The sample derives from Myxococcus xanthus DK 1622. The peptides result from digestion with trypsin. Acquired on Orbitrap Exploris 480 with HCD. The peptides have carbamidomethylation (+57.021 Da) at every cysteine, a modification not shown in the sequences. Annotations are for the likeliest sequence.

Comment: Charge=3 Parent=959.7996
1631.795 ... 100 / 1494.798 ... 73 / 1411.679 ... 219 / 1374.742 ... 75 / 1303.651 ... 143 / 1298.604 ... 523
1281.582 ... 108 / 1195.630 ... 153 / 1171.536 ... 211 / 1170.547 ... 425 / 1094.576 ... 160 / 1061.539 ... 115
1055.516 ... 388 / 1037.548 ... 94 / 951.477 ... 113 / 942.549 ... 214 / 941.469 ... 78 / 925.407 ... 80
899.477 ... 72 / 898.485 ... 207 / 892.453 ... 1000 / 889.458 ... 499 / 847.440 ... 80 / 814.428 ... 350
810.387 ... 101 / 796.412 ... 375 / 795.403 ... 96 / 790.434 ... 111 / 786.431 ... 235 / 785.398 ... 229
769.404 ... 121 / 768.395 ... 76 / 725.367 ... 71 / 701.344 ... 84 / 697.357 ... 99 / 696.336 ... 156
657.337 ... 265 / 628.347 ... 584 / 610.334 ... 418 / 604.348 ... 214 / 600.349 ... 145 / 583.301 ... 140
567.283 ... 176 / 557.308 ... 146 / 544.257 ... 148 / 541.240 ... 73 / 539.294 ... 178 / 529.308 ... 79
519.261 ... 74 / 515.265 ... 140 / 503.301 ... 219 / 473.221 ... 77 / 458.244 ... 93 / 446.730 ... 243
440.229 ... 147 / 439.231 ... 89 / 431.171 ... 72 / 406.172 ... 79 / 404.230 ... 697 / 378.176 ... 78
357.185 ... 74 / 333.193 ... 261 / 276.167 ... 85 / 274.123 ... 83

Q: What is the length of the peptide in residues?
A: The peptide is 25 residues long.

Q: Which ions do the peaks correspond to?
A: {"276.167": "y2 +TR", "439.231": "y3 +Y", "567.283": "y4 +Q", "696.336": "y5 +E", "795.403": "y6 +V", "892.453": "y7 +P", "446.730": "y7²⁺", "1055.516": "y8 +Y", "1170.547": "y9 +D", "1298.604": "y10 +Q", "1411.679": "y11 +I", "274.123": "b2 +LC", "473.221": "b4 +AQ", "544.257": "b5 +A", "657.337": "b6 +I", "785.398": "b7 +Q", "898.485": "b8 +I", "1061.539": "b9 +Y", "1303.651": "b13", "519.261": "y8-H2O²⁺", "1281.582": "y10-NH3", "431.171": "int CAQA"}

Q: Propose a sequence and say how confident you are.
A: LCAQAIQIYGGAGYIQDYPVEQYTR (confidence 99%)